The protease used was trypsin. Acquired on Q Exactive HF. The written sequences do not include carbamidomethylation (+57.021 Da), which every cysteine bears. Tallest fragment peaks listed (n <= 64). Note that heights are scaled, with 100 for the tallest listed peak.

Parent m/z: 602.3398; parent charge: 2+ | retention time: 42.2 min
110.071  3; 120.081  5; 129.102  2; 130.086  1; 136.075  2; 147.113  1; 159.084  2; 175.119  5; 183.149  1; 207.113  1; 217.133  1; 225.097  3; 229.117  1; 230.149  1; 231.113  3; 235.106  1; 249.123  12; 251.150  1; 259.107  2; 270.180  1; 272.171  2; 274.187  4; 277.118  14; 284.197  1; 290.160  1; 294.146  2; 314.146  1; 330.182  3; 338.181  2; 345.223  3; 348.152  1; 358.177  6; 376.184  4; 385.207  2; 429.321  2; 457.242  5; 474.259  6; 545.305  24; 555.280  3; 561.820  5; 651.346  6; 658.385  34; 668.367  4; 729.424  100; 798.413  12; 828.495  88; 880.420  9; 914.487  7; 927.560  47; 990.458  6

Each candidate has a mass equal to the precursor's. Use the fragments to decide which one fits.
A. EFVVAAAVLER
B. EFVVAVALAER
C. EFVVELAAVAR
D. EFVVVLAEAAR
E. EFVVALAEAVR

EFVVALAEAVR (E). b and y ions matched to peaks: 7 for A, 7 for B, 7 for C, 6 for D and 10 for E.

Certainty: 99%
Explained peaks:
m/z 175.119: y1
m/z 274.187: y2
m/z 345.223: y3
m/z 545.305: y5
m/z 658.385: y6
m/z 729.424: y7
m/z 828.495: y8
m/z 927.560: y9
m/z 277.118: b2
m/z 376.184: b3
m/z 259.107: b2-H2O
m/z 358.177: b3-H2O
m/z 457.242: b4-H2O
m/z 249.123: a2
m/z 270.180: int. VVA
m/z 284.197: int. VAL
m/z 385.207: int. ALAE
m/z 120.081: F immonium